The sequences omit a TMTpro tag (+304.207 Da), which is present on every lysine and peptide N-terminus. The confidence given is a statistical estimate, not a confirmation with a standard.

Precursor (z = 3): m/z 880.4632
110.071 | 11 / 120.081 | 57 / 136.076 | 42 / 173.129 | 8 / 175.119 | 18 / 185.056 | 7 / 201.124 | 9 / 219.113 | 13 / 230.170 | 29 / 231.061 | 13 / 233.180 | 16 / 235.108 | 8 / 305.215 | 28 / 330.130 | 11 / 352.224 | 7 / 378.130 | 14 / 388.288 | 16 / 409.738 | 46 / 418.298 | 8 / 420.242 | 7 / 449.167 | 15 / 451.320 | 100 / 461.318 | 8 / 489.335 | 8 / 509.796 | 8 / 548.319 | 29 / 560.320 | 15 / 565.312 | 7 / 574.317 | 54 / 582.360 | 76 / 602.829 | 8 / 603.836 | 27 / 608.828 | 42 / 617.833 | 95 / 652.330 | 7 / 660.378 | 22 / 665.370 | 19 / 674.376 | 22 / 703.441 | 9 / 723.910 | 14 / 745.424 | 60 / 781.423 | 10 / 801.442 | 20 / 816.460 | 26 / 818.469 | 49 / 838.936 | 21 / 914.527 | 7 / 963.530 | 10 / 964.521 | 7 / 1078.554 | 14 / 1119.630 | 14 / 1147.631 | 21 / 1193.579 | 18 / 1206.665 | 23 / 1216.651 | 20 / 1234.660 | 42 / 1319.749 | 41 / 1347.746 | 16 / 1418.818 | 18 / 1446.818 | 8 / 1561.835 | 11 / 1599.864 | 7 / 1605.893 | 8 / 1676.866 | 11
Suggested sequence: RLEDLSESIVN(deam)DFAYMK (99%)
PTMs: deamidation on N11; Elemental formula: C105[13C]14H189N23[15N]4O37S; Monoisotopic mass: 2638.3810 Da; Explained intensity: 83%; Cleavages seen: 14 of 16; Protein: Transmembrane emp24 domain-containing protein 10 (TMED10, P49755); Protein's organism: Homo sapiens; Residues the ladder does not order: L2-E3, L5-S6
Labelled peaks: 451.320 [y1], 582.360 [y2], 745.424 [y3], 816.460 [y4], 963.530 [y5], 1078.554 [y6], 1193.579 [y7], 461.318 [b1], 703.441 [b3], 352.224 [b3++], 818.469 [b4], 409.738 [b4++], 509.796 [b6++], 1147.631 [b7], 574.317 [b7++], 1234.660 [b8], 617.833 [b8++], 1347.746 [b9], 674.376 [b9++], 1446.818 [b10], 723.910 [b10++], 1561.835 [b11], 781.423 [b11++], 1676.866 [b12], 838.936 [b12++], 801.442 [b4-NH3], 914.527 [b5-NH3], 565.312 [b7-H2O++], 1216.651 [b8-H2O], 608.828 [b8-H2O++], 665.370 [b9-H2O++], 1119.630 [a7], 1206.665 [a8], 1319.749 [a9], 1418.818 [a10], 173.129 [internal LS-CO], 201.124 [internal LS], 219.113 [internal FA], 231.061 [internal N(deam)D], 235.108 [internal AY], 330.130 [internal VN(deam)D], 378.130 [internal N(deam)DF], 449.167 [internal N(deam)DFA], 120.081 [immonium F], 136.076 [immonium Y], 305.215 [tag ion]

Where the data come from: This one is from Homo sapiens. Sample details: strain: LNCaP; material: nuclear lysate. Proteolysis: trypsin. MS/MS on Orbitrap Exploris 480, fragmentation by HCD.